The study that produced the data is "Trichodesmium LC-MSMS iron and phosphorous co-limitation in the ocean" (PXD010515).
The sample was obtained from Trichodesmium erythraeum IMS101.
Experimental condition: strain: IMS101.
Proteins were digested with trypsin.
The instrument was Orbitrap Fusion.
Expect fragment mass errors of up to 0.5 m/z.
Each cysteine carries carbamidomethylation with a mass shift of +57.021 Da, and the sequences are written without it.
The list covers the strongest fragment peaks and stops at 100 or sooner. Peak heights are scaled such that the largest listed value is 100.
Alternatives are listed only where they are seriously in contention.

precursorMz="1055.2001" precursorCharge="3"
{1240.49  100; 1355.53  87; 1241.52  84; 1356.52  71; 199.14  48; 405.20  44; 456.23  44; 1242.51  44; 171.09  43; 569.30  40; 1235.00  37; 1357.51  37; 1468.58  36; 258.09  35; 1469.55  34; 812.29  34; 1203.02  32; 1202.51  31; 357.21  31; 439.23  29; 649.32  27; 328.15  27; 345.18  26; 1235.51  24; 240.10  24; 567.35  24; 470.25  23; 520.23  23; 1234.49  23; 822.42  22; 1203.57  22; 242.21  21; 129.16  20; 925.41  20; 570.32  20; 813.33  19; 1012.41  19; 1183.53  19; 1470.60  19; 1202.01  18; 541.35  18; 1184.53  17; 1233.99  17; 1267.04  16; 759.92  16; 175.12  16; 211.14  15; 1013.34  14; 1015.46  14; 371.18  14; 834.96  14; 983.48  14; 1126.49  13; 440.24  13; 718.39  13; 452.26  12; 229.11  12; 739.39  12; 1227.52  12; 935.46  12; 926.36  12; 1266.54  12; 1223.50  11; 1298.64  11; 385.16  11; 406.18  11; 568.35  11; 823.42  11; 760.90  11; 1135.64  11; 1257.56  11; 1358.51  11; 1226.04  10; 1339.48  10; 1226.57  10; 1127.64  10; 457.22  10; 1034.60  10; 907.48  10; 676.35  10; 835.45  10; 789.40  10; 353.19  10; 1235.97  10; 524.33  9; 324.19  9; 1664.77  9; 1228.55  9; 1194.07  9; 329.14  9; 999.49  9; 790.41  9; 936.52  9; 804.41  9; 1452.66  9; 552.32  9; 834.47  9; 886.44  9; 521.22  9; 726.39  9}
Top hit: VVEQLKPLLDKGDM[+15.9949]IIDGGNSLYEDTER, probability 99%
Calculated mass: 3162.5755 Da | Precursor mass error: +1.0 ppm | Backbone bonds with an ion: 18 of 27 | Protein: 6-phosphogluconate dehydrogenase, decarboxylating (Tery_1834, Q114I4) | Observed mass: 3162.578 Da
Matched peaks: 171.09 = a2, 175.12 = y1, 199.14 = b2, 328.15 = b3, 405.20 = y3, 406.18 = y3 isotope, 439.23 = b4-NH3, 456.23 = b4, 457.22 = b4 isotope, 520.23 = y4, 521.22 = y4 isotope, 541.35 = a5, 552.32 = b5-NH3, 569.30 = b5, 570.32 = b5 isotope, 649.32 = y5, 718.39 = b13(2+) or b20(3+), 812.29 = y6, 813.33 = y6 isotope, 907.48 = b8 or y7-H2O, 925.41 = y7, 926.36 = y7 isotope, 1012.41 = y8, 1013.34 = y8 isotope, 1015.46 = y18(2+), 1126.49 = y9, 1127.64 = y9 isotope, 1135.64 = b10, 1183.53 = y10, 1184.53 = y10 isotope, 1223.50 = y11-NH3, 1233.99 = y22(2+), 1240.49 = y11, 1241.52 = y11 isotope, 1355.53 = y12, 1356.52 = y12 isotope, 1468.58 = y13, 1469.55 = y13 isotope